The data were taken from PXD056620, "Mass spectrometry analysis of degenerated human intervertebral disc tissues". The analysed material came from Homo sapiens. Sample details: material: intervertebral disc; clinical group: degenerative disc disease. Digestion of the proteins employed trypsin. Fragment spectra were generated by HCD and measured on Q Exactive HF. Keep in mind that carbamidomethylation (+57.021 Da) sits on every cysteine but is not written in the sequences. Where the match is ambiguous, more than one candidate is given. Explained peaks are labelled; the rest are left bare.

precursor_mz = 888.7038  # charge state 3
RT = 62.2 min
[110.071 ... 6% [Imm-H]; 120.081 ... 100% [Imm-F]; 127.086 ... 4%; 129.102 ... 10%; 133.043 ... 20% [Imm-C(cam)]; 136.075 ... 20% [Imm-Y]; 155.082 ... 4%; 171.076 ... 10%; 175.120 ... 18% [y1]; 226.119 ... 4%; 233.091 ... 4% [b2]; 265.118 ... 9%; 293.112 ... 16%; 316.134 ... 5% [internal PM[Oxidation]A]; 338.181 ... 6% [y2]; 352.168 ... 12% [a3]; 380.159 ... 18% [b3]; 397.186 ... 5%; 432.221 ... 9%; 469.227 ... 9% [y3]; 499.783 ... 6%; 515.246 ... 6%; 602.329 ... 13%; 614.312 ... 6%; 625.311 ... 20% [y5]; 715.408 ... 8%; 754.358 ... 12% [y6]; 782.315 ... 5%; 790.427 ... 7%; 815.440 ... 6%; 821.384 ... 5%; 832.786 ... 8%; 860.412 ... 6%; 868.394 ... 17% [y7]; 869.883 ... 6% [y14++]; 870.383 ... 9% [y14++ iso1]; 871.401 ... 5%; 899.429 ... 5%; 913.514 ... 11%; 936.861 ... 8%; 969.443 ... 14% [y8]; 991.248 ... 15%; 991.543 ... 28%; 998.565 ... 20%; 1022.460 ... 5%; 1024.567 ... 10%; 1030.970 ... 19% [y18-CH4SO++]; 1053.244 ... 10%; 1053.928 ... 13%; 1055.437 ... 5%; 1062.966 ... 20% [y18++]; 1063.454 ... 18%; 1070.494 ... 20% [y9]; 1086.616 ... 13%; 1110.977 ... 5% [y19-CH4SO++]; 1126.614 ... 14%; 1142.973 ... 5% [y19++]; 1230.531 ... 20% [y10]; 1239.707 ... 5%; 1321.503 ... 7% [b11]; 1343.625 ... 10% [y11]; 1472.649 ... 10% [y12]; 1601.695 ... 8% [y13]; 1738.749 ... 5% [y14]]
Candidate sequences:
  [Formyl]-FGFCPM[Oxidation]AAHEEICTTNEGVMYR (0.45)
  [Formyl]-FGFCP[Oxidation]MAAHEEICTTNEGVMYR (0.40)
These differ only in where the modification sits.